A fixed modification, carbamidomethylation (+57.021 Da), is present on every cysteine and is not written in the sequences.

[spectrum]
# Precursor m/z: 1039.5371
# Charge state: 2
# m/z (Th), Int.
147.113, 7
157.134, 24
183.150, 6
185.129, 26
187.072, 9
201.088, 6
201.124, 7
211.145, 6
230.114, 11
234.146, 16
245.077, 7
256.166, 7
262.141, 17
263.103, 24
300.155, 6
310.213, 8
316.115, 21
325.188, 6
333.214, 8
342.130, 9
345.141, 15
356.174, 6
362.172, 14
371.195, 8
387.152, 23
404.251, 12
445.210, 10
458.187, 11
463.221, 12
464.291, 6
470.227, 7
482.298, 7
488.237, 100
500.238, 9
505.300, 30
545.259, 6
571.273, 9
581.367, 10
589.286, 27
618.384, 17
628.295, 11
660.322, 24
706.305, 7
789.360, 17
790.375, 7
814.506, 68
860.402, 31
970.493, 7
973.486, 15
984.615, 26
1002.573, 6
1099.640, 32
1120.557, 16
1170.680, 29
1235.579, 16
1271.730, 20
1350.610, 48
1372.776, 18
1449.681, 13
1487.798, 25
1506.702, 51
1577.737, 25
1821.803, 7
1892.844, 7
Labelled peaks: y1 = 147.11; y2 = 234.15; y3 = 333.21; y4 = 404.25; y5 = 505.30; y6 = 618.38; y8 = 814.51; y10 = 984.62; y11 = 1099.64; y12 = 1170.68; y13 = 1271.73; y14 = 1372.78; y15 = 1487.80; b2 = 263.10; b3 = 362.17; b4 = 463.22; b6 = 706.31; b4-H2O = 445.21; internal-LPV = 310.21; internal-TQD = 345.14; internal-PVITA = 482.30; internal-PVITAV = 581.37
Putative IDs:
  FDVTQDTTAN[Deamidated]GLPVITAVSK (99%)
Mass error: +0.8 ppm | Explained intensity: 38% | Bond coverage: 16 of 19 | Taxon: Streptomyces rimosus | Measured neutral mass: 2077.060 Da

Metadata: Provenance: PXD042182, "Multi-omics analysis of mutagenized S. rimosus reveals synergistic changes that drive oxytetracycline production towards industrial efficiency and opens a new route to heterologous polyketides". Organism(s): Streptomyces rimosus subsp. rimosus. Experimental condition: material: cells. The proteins were cleaved with trypsin. Tandem mass spectra were obtained on Q Exactive HF. Fragment m/z values are singly charged equivalents where a charge could be assigned, and as recorded otherwise.